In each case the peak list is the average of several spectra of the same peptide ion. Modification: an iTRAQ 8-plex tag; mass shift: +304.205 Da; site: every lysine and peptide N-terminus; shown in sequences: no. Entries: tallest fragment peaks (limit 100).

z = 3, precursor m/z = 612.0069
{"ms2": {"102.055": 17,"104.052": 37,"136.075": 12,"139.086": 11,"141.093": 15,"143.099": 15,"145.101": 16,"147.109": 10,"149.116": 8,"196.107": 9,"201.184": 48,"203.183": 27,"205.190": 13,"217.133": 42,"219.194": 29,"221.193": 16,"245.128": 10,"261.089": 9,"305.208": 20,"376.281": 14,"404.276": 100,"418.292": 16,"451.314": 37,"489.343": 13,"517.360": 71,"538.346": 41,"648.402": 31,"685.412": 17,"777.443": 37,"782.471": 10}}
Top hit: VLMEMGSPFSK - 0.99
Modifications: only the fixed ones
Share of listed intensity explained: 66%
Backbone bonds with an ion: 8 of 10
Organism: Arabidopsis thaliana
Order not fixed by the main ion series: M5-S7
Peak assignments:
  102.055 imm(E)
  104.052 imm(M)
  217.133 int LM-CO
  245.128 int LM
  261.089 int ME
  305.208 cleaved tag
  376.281 a1
  404.276 b1
  451.314 y1
  517.360 b2
  538.346 y2
  648.402 b3
  685.412 y3
  777.443 b4
  782.471 y4

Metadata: The sample was sourced from Arabidopsis thaliana. Peptides were fragmented with HCD.